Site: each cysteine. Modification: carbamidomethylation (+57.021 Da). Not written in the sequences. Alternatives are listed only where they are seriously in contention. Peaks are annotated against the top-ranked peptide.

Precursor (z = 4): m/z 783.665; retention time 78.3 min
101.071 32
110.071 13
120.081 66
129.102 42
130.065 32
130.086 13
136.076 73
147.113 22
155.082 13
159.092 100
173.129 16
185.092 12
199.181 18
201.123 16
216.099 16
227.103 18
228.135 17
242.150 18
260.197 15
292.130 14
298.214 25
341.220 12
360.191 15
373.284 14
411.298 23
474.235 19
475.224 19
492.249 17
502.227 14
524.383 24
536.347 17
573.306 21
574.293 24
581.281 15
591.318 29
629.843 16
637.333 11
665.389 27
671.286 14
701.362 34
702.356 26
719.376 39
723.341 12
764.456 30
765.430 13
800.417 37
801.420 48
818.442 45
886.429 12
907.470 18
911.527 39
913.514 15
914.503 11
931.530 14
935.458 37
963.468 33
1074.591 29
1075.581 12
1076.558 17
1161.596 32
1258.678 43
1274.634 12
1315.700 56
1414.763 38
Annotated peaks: y1 +K (147.11) | y2 +I (260.20) | y3 +L (373.28) | y4 +Y (536.35) | y5 +E (665.39) | y6 +V (764.46) | y7 +F (911.53) | y8 +Y (1074.59) | y10 +PS (1258.68) | y10++ (629.84) | y11 +G (1315.70) | y12 +V (1414.76) | y15++ +QWV (914.50) | b2 +QY (292.13) | b4 +SL (492.25) | b5 +V (591.32) | b6 +Q (719.38) | b7 +V (818.44) | b8 +I (931.53) | y1-H2O (129.10) | y1-NH3 (130.09) | b4-H2O (474.24) | b4-NH3 (475.22) | b5-H2O (573.31) | b5-NH3 (574.29) | b6-H2O (701.36) | b6-NH3 (702.36) | b7-NH3 (801.42) | b8-H2O (913.51) | a1 (101.07) | int(GP) (155.08) | int(SL-CO) (173.13) | int(PS) (185.09) | int(SL) (201.12) | int(SQ) (216.10) | int(VQ) (228.14) | int(IQ) (242.15) | int(LVQ) (341.22) | int(PSYFVE) (723.34) | imm(F) (120.08) | imm(Y) (136.08) | imm(W) (159.09)
Best candidate: QYSLVQVIQASSQWVVGPSYFVEYLIK
ID confidence: 0.99
Modifications: none | Chemical formula: C149H223N33O41 | Monoisotopic mass: 3130.6379 Da | Cleavages seen: 18 of 26 | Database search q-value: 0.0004 | Taxon: Zalophus californianus | Observed mass: 3130.631 Da

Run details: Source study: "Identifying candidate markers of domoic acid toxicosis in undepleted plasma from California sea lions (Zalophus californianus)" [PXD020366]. Species sampled: Zalophus californianus. Re-analysis of undepleted plasma from California sea lions with or without chronic domoic acid toxicosis, to find candidate protein markers of the disease. 31 plasma samples (14 with toxicosis, 17 without) were analysed in randomized order by label-free shotgun proteomics, with a pooled sample as technical replicate. Experimental condition: material: plasma, undepleted. Protease for the digest: trypsin. Acquisition was done on Orbitrap Fusion Lumos.